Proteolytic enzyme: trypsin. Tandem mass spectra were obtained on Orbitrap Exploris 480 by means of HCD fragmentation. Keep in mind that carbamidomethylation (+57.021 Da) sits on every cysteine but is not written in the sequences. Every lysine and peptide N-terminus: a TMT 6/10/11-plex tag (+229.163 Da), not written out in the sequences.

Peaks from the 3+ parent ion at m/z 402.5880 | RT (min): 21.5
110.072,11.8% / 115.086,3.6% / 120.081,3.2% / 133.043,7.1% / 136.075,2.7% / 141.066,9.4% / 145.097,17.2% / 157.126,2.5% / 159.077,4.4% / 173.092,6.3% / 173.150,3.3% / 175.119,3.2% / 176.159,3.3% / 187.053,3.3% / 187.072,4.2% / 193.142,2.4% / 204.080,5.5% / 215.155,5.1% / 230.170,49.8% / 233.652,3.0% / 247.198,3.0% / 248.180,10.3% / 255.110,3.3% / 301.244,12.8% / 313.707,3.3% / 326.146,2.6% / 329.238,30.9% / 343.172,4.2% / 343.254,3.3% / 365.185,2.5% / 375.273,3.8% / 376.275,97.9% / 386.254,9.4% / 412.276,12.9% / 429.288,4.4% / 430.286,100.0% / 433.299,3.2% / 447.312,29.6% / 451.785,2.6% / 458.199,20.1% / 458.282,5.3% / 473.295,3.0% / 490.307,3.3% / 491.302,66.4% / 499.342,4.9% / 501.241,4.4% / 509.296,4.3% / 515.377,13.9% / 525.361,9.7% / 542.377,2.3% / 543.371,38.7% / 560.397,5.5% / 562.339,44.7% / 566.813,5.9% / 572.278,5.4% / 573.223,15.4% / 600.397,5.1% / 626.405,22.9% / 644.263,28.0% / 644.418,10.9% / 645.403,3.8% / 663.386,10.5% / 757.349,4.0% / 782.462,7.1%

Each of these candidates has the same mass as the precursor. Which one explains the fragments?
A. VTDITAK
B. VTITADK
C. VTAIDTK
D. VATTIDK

B, peptide VTITADK.

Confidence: 0.98
Marked peaks: 145.097 (internal TA-CO); 159.077 (internal AD-CO); 173.092 (internal TA); 187.072 (internal AD); 230.170 (intact tag); 301.244 (a1); 329.238 (b1); 376.275 (y1); 412.276 (b2-H2O); 430.286 (b2); 473.295 (y2-H2O); 491.302 (y2); 515.377 (a3); 525.361 (b3-H2O); 543.371 (b3); 562.339 (y3); 626.405 (b4-H2O); 644.418 (b4); 663.386 (y4)